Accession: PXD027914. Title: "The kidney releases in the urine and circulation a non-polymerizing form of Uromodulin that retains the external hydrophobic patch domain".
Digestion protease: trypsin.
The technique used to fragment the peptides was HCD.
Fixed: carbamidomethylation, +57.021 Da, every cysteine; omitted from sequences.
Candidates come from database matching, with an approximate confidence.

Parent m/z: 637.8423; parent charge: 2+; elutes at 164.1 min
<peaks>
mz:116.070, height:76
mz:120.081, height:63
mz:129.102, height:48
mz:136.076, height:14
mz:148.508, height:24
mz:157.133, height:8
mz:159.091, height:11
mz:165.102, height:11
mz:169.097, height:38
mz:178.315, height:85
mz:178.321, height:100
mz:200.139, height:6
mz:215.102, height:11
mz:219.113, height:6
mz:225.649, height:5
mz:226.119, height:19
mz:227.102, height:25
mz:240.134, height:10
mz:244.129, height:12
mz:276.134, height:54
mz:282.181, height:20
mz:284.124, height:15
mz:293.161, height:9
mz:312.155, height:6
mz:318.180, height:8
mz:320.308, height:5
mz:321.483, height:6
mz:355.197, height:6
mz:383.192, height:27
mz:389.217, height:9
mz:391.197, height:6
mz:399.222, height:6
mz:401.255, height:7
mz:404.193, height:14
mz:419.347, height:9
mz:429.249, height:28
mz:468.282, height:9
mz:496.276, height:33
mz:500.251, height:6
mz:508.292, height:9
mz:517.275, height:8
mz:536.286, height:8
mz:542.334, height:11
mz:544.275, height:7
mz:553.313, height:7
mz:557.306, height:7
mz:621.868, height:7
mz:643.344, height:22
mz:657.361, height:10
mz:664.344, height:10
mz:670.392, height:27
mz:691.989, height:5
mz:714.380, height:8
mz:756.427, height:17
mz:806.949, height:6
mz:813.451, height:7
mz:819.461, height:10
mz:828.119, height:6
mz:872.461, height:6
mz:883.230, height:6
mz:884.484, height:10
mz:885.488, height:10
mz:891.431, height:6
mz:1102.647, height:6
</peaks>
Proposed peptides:
1. VDPAIFIGAFQP	firm
Theoretical neutral mass: 1273.6707 Da
Precursor mass error: -0.5 ppm
Matched intensity: 48%
Bond coverage: 10 of 11
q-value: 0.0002
Stretches of unproven order: V1-D2
Fragment ions: {"116.070": "y1", "120.081": "imm. F", "215.102": "b2", "226.119": "y2-H2O", "227.102": "y2-NH3", "244.129": "y2", "276.134": "int. GAF", "282.181": "int. PAI", "284.124": "int. DPA", "312.155": "b3", "318.180": "int. FIG", "355.197": "a4", "383.192": "b4", "389.217": "int. FIGA", "391.197": "y3", "404.193": "int. GAFQ", "429.249": "int. PAIF", "468.282": "a5", "496.276": "b5", "542.334": "int. PAIFI", "643.344": "b6", "756.427": "b7", "813.451": "b8", "884.484": "b9", "885.488": "b9 13C"}